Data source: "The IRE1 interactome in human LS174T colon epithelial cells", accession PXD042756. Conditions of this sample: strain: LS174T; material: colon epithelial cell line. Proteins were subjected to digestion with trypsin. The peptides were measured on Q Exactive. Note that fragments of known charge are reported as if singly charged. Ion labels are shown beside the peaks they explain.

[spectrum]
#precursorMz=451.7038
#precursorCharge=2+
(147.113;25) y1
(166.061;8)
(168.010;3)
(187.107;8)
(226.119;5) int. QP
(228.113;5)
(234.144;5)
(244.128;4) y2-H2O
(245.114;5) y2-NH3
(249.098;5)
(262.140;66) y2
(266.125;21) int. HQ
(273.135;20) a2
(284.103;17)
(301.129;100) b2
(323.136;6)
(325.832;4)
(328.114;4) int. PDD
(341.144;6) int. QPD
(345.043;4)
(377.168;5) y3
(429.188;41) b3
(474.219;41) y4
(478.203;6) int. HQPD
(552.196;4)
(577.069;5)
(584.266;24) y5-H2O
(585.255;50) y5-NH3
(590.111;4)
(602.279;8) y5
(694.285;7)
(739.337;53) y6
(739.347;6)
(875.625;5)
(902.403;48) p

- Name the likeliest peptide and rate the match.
  YHQPDDK (99%)